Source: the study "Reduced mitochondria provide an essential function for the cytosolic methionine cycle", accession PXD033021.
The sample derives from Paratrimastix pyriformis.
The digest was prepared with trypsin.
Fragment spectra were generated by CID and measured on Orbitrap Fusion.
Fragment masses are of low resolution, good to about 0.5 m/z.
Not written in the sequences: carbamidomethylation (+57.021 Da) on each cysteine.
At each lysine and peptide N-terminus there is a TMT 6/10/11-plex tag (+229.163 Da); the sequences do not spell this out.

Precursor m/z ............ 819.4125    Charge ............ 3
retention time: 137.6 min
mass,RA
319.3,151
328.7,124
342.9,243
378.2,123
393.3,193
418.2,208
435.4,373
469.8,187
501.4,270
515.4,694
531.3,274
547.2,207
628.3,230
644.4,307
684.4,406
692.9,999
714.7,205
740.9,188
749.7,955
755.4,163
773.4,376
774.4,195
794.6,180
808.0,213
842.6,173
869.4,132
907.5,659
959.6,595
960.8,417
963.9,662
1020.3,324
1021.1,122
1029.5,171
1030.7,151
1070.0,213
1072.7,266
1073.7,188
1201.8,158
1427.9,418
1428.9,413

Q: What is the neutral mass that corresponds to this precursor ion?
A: The expression (m/z − 1.00728) × 3 evaluates to 2455.216 Da.

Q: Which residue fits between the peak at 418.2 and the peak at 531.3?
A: The spacing comes out at 113.1. That corresponds to leucine or isoleucine (L/I), residue mass 113.1.

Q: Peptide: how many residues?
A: Residue count: 19.

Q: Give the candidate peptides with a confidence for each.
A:
1. YPGHANCPEELWELLVSGR (99%)

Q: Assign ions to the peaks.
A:
mz,ion
319.3,y3
342.9,b4²⁺
378.2,b5²⁺
393.3,b1
418.2,y4
435.4,b6²⁺
515.4,b7²⁺
531.3,y5
547.2,b3
628.3,b9²⁺
644.4,y6
684.4,b4
692.9,b10²⁺
714.7,y12²⁺
749.7,b11²⁺
755.4,b5
773.4,y7
774.4,y7+i
794.6,y13²⁺
842.6,b12²⁺ or y14-H2O²⁺
869.4,b6
959.6,y8
963.9,b14²⁺
1020.3,b15²⁺
1029.5,b7
1070.0,b16²⁺
1072.7,y9
1073.7,y9+i
1427.9,y12
1428.9,y12+i